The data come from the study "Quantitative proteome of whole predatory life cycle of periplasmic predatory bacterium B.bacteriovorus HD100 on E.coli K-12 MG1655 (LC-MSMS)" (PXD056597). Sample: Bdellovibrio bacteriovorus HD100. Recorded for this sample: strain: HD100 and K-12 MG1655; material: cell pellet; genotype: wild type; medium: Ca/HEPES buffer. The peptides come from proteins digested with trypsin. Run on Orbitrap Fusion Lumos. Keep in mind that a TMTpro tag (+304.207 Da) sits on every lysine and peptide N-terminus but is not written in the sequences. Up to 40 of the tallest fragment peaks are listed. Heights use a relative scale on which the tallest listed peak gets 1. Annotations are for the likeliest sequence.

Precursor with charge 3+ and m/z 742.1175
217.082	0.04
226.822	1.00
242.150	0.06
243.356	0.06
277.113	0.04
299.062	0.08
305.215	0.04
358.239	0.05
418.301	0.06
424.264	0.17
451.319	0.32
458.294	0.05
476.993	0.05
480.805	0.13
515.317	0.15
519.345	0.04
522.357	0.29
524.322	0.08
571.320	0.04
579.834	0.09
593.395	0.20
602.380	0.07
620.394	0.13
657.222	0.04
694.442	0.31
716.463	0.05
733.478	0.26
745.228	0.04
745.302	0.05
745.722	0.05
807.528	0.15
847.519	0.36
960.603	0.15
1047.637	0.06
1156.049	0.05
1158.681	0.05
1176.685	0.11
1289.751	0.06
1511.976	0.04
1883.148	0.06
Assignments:
mz,ion
451.32,y1
522.36,y2
593.40,y3
694.44,y4
807.53,y5
418.30,b1
519.35,b2
620.39,b3
733.48,b4
847.52,b5
960.60,b6
1047.64,b7
1176.69,b8
1289.75,b9
602.38,b3-H2O
1158.68,b8-H2O
217.08,int SE
242.15,int LQ
305.22,intact tag
Call: ITTLNISELQITAAK
Posterior probability: 99%
Alternatives: none in contention
Mods: only the fixed ones
Theoretical neutral mass: 2223.3335 Da
Precursor error: -1.3 ppm
Intensity explained: 54%
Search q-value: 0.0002
Protein: Uncharacterized protein (Bd1260, Q6MNJ3)
Position in protein: 216-230
Species: Bdellovibrio bacteriovorus
Observed mass: 2223.331 Da
Residues whose order the peaks leave open: none